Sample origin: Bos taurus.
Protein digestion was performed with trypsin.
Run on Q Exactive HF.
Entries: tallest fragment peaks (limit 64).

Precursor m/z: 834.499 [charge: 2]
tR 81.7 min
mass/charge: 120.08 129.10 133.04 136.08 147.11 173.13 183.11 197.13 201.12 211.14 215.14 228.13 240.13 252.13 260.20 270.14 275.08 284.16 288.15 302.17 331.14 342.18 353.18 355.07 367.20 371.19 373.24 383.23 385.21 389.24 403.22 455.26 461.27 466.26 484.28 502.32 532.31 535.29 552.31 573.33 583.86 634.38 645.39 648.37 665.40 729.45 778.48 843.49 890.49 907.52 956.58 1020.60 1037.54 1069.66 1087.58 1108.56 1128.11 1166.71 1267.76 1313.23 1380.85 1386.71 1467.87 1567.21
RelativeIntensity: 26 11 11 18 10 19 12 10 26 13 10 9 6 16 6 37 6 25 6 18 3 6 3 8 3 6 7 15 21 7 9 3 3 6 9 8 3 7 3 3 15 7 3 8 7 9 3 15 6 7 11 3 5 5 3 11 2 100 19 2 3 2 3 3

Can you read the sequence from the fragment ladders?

At charge 2+, a precursor m/z of 834.499 gives a neutral mass of 1666.983 Da.

y series read C-terminus first; origin at water plus a proton (19.018):
y1 147.11: +128.09 = K
y2 260.20: +113.09 = L/I
y3 389.24: +129.04 = E
y4 502.32: +113.08 = L/I
y6 729.45: +227.13 = a gap (could be A + R, or L/I + N, or Q + V, in either order)
y7 843.49: +114.04 = N
y8 956.58: +113.09 = L/I
y9 1069.66: +113.08 = L/I
y10 1166.71: +97.05 = P
y11 1267.76: +101.05 = T
y12 1380.85: +113.09 = L/I
y13 1467.87: +87.02 = S
MH+ exceeds the last y ion by 200.12, corresponding to a gap (could be L/I + S, or T + V, in either order)

b ladder from the N-terminus, baseline proton = 1.007:
b2 201.12: +200.11 = a gap (could be L/I + S, or T + V, in either order)
b3 288.15: +87.03 = S

That gives <200.11>SLTPLLN<227.13>LELK; these steps do not settle the rest. L is written for L/I.

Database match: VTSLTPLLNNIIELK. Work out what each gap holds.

Gap 200.11 -> VT (200.116)
Gap 227.13 -> NI (227.127)
Calculated mass 1666.987 Da; observed 1666.983 Da.

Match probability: 99%
Peak assignments:
  147.11 y1
  260.20 y2
  389.24 y3
  502.32 y4
  729.45 y6
  843.49 y7
  956.58 y8
  1069.66 y9
  1166.71 y10
  583.86 y10(2+)
  1267.76 y11
  634.38 y11(2+)
  1380.85 y12
  1467.87 y13
  201.12 b2
  288.15 b3
  129.10 y1-18
  183.11 b2-18
  270.14 b3-18
  383.23 b4-18
  484.28 b5-18
  173.13 a2
  197.13 internal LT-18
  211.14 internal PL
  215.14 internal LT
  228.13 internal LN
  284.16 internal TSL-18
  302.17 internal TSL
  342.18 internal LNN
  403.22 internal TSLT
  455.26 internal LLNN
  552.31 internal PLLNN
  665.40 internal PLLNNI